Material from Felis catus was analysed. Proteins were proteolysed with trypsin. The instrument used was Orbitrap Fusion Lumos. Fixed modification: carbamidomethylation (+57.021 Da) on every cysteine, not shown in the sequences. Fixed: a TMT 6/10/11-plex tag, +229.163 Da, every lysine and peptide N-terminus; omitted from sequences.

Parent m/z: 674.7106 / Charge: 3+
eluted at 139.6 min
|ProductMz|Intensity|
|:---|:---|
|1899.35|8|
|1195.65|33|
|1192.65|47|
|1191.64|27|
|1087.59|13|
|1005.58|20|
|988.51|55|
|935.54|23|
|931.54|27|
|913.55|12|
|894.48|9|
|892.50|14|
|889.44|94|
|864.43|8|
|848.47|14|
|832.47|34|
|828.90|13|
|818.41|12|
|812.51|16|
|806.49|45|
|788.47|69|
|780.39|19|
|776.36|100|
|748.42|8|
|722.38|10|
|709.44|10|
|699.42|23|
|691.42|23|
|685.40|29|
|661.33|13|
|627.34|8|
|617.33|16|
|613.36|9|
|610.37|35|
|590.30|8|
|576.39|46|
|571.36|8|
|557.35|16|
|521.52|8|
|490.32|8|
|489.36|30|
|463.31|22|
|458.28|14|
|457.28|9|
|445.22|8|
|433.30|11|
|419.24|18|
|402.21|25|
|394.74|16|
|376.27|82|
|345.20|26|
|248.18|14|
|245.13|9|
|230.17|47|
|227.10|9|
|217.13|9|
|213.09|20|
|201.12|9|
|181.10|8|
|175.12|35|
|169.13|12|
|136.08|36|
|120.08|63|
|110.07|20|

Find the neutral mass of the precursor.
With 1.00728 as the proton mass, (m/z − 1.00728) × 3 = 2021.110 Da.

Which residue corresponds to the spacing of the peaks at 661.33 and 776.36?
Peak-to-peak difference 115.03; matches aspartate (D), residue mass 115.03.

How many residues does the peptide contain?
It contains 15 residues.

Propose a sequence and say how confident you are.
TGSDADLVVFPDSLK 99%

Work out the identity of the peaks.
776.36  b6
889.44  b7
376.27  y1
788.47  y5
120.08  Imm-F
988.51  b8
230.17  intact tag
576.39  y3
489.36  y2
691.42  y4
935.54  y6
213.09  PD internal
394.74  y5++
661.33  b5
1087.59  b9
217.13  FP-CO internal
201.12  SL internal
245.13  FP internal
590.30  b4
Likely interfering peptide: DIVQFVPFR, charge 2, m/z 675.39; its peaks: y1 175.12, y3 419.24, b2 458.28, b3 557.35, b4 685.40, b5 832.47, y7 892.50, b6 931.54, y8 1005.58